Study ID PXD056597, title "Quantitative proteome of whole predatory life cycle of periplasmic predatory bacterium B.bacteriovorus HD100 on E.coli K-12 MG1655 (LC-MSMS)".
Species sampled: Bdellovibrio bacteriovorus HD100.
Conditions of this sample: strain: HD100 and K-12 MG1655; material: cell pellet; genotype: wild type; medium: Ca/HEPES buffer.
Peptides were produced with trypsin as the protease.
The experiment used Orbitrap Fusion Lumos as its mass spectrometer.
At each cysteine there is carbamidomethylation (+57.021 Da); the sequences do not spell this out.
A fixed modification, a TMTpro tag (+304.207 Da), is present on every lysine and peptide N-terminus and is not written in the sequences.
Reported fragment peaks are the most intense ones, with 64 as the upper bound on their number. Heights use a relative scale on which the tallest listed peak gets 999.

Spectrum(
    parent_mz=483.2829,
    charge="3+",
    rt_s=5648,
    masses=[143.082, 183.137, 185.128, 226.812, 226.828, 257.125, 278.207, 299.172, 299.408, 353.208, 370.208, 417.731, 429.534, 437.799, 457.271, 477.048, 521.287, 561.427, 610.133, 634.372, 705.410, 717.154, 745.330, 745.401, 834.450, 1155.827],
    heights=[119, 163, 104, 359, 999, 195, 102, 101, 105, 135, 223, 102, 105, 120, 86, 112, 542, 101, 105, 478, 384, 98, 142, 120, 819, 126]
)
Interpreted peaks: {"b2 +SE": 521.287, "b3 +L": 634.372, "b4 +A": 705.410, "b5 +E": 834.450, "AAN internal": 257.125, "ANI internal": 299.172, "LAAN internal": 370.208}
Candidates, best first:
#1 SELAELAANIL	very likely, 90%
Modifications: only the fixed ones | Theoretical neutral mass: 1446.8254 Da | Precursor error: +1.0 ppm | Intensity explained: 45% | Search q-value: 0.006 | Species: Bdellovibrio bacteriovorus